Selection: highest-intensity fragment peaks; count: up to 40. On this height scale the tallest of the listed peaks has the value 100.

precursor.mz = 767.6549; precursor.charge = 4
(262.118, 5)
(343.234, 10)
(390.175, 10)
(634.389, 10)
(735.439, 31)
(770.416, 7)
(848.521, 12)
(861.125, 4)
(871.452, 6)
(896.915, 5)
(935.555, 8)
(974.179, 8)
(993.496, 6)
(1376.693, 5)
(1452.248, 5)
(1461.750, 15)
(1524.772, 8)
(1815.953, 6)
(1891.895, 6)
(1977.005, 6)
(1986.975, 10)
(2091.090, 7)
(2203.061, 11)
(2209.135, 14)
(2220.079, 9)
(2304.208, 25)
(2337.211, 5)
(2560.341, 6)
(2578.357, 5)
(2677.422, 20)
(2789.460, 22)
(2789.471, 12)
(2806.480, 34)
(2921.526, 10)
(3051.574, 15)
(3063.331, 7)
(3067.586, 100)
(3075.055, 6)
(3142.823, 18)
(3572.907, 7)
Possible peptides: {"FNQVEIKPEMIGHYLGEFSITYKPVK": 0.90}
PTMs: none
Elemental formula: C144H219N33O39S
Cleavages seen: 11 of 25
Protein's organism: Mus musculus
Measured neutral mass: 3066.590 Da
Residues the ladder does not order: V4-I6, P8-E17, Y22-K23, P24-K26
Explained peaks:
(262.118, 5) b2
(343.234, 10) y3
(390.175, 10) b3
(634.389, 10) y5
(735.439, 31) y6
(770.416, 7) ?
(848.521, 12) y7
(861.125, 4) ?
(871.452, 6) ?
(896.915, 5) ?
(935.555, 8) y8
(974.179, 8) y25^3
(993.496, 6) b17^2
(1376.693, 5) ?
(1452.248, 5) b25-H2O^2
(1461.750, 15) ?
(1524.772, 8) ?
(1815.953, 6) ?
(1891.895, 6) ?
(1977.005, 6) ?
(1986.975, 10) ?
(2091.090, 7) ?
(2203.061, 11) b19-NH3
(2209.135, 14) y19
(2220.079, 9) b19
(2304.208, 25) ?
(2337.211, 5) y20
(2560.341, 6) ?
(2578.357, 5) ?
(2677.422, 20) ?
(2789.460, 22) y24-NH3
(2789.471, 12) ?
(2806.480, 34) y24
(2921.526, 10) ?
(3051.574, 15) ?
(3063.331, 7) ?
(3067.586, 100) precursor
(3075.055, 6) ?
(3142.823, 18) ?
(3572.907, 7) ?

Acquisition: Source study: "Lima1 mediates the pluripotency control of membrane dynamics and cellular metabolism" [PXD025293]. Sample origin: Mus musculus. Protease used: trypsin. Instrument: timsTOF Pro. Fragment m/z values are singly charged equivalents where a charge could be assigned, and as recorded otherwise.